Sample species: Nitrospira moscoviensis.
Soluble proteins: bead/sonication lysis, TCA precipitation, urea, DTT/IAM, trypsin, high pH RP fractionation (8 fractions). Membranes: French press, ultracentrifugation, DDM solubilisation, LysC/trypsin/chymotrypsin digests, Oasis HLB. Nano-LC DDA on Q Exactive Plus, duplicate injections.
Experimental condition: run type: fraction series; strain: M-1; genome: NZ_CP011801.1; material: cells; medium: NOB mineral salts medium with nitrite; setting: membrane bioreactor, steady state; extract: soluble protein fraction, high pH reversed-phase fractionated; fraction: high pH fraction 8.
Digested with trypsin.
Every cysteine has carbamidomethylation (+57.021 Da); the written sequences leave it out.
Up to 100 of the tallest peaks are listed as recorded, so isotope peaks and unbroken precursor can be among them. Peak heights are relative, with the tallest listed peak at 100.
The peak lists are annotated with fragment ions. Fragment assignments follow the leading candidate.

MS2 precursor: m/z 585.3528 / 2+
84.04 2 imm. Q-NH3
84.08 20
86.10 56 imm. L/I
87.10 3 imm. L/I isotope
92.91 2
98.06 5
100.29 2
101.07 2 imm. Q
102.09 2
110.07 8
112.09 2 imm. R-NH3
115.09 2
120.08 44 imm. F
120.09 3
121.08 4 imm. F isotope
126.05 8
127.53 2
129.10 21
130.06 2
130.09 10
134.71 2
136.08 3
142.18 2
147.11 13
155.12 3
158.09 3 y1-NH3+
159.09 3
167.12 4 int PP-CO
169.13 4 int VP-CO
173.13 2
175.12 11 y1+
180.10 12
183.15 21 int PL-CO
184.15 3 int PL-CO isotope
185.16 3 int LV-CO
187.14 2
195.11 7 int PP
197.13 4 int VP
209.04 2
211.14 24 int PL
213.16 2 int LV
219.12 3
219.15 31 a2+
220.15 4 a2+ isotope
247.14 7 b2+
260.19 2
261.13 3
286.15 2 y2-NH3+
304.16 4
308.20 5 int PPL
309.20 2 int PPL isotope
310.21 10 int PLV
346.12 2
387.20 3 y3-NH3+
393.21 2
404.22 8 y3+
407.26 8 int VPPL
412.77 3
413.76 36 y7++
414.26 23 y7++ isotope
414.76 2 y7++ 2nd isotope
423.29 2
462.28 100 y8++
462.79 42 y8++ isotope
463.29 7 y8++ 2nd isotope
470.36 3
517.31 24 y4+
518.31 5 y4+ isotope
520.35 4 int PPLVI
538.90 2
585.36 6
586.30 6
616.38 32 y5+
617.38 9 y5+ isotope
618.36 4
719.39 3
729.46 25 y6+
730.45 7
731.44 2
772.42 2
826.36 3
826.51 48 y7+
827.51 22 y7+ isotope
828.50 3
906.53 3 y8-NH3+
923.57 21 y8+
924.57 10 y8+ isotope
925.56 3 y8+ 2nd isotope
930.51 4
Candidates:
#1 FVPPLVITQR: confident
Modifications: none
Elemental formula: C56H92N14O13
Mass error: -4.9 ppm
Bonds covered: 7 of 9
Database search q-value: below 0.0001
Precursor neutral mass: 1168.691 Da
Order not shown by the fragments: F1-V2, T8-Q9